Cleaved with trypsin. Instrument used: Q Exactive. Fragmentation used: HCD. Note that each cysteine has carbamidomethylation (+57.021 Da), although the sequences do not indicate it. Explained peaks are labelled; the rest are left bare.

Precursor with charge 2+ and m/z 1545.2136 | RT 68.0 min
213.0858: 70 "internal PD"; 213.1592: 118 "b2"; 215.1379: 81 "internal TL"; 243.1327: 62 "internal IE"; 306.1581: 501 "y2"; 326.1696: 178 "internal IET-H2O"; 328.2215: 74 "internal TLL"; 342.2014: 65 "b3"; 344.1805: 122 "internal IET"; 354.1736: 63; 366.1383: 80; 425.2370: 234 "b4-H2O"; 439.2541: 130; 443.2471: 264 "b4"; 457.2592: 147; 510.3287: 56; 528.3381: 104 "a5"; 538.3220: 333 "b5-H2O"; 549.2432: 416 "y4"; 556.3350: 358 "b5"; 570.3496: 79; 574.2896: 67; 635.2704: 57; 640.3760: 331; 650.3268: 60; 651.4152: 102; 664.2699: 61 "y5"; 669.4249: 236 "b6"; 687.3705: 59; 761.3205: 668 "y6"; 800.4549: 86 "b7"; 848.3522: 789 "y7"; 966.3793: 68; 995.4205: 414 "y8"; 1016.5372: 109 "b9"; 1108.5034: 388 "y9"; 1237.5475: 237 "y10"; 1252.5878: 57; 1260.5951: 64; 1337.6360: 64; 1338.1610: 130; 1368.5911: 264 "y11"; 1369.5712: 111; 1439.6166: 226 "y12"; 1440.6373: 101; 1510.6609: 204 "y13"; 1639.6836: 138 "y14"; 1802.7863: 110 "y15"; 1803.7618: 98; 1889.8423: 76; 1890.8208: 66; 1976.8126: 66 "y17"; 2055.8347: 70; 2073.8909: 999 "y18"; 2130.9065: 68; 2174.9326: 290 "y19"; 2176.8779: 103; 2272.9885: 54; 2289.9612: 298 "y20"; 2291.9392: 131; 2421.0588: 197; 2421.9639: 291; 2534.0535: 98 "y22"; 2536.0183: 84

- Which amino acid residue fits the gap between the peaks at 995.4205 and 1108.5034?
  A difference of 113.0829 is observed; it matches leucine or isoleucine (L/I), residue mass 113.0841.

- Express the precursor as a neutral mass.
  Multiplying (m/z − 1.00728) by 2 gives a neutral mass of 3088.413 Da.

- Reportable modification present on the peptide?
  None to report.

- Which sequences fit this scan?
  * VIETLLMDTPSSYEAAMELFSPDQDMR | 0.99

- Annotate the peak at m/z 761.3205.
  Peak m/z 761.3205 -> y6: the last 6 residues (PDQDMR), charge 1+.

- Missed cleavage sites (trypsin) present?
  No missed sites.

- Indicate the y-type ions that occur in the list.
  y2, y4, y5, y6, y7, y8, y9, y10, y11, y12, y13, y14, y15, y17, y18, y19, y20 and y22.